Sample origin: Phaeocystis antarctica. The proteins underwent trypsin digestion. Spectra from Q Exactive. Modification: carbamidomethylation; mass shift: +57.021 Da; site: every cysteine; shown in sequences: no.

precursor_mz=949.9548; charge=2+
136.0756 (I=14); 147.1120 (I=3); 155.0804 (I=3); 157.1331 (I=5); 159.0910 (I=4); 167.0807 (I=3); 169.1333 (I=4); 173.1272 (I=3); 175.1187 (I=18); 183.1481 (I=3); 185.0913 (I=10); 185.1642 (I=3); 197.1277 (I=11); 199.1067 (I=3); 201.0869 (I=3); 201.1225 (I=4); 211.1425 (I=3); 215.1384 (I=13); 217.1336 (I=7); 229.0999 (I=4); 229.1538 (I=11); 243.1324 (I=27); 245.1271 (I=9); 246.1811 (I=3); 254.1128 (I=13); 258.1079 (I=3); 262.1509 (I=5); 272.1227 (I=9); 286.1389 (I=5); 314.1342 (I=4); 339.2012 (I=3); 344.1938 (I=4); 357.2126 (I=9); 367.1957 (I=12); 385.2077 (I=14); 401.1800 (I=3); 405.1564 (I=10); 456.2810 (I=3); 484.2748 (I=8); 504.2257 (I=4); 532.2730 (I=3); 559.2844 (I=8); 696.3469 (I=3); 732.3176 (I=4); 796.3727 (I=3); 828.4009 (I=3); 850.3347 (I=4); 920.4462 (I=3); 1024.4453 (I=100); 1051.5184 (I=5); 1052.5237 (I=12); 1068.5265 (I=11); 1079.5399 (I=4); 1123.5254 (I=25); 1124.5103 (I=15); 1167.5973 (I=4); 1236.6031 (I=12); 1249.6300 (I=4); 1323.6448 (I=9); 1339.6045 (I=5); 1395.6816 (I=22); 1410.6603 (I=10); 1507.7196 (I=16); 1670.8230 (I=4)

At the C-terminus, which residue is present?
Lysine, i.e. K.

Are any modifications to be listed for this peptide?
The answer is no.

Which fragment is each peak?
147.1120 -> y1 +K, 246.1811 -> y2 +V, 696.3469 -> y6, 1068.5265 -> y10, 1167.5973 -> y11 +V, 1395.6816 -> y13 +PM, 197.1277 -> b2 +VP, 344.1938 -> b3 +F, 504.2257 -> b4 +C, 732.3176 -> b6 +PM, 229.1538 -> y2-NH3, 357.2126 -> y3-H2O, 169.1333 -> a2

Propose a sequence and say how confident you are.
1) VPFCPMVGSEVFSSEVK [0.99]
Probably co-isolated: LEFPSSIVPMYQNTDR, 2+, precursor 948.96. Ions: 175.1187 -> y1, 243.1324 -> b2, 1024.4453 -> y8, 1236.6031 -> y10, 1410.6603 -> y12, 1507.7196 -> y13